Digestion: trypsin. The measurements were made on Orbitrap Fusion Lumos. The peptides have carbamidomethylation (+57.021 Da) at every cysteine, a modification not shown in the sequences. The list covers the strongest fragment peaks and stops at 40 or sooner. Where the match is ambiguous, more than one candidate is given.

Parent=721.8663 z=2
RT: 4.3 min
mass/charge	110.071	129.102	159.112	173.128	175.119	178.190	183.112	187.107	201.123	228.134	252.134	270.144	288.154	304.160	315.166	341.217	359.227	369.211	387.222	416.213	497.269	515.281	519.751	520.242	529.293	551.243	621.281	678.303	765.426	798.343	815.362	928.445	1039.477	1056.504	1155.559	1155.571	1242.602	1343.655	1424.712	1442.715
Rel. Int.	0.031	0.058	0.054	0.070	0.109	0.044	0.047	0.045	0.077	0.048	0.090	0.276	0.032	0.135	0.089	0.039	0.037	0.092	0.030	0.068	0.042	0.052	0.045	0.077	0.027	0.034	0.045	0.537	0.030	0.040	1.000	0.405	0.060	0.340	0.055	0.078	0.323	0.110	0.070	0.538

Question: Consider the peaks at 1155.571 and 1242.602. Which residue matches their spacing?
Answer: The residue matching the gap of 87.031 is serine (S), residue mass 87.032.

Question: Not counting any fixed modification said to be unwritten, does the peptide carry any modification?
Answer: Negative.

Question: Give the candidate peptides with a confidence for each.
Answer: VTSVQIHGTSEER
Assignment confidence: 0.99
Runners-up: none found

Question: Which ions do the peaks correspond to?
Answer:
- 815.36: y7
- 1442.72: p
- 678.30: y6
- 928.45: y8
- 1056.50: y9
- 1242.60: y11
- 270.14: b3-H2O
- 304.16: y2
- 1343.66: y12
- 175.12: y1
- 369.21: b4-H2O
- 315.17: internal SVQ
- 1155.57: y10
- 201.12: b2
- 173.13: a2
- 416.21: internal TSVQ
- 1039.48: y9-NH3
- 159.11: internal SV-CO
- 515.28: b5
- 228.13: internal VQ
- 183.11: b2-H2O
- 621.28: y5
- 519.75: y9-H2O 2+
- 187.11: internal SV
- 497.27: b5-H2O
- 341.22: internal VQI
- 359.23: a4
- 288.15: b3
- 110.07: immonium H
- 765.43: b7
- 387.22: b4

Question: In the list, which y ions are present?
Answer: y1, y2, y5, y6, y7, y8, y9, y10, y11 and y12.

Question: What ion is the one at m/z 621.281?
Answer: Assignment for m/z 621.281: y5, i.e. the last 5 residues (TSEER), charge 1+.

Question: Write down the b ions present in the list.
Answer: b2, b3, b4, b5 and b7.

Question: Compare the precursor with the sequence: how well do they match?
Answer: Taking 721.8653 as the calculated m/z, the error equals +1.3 ppm.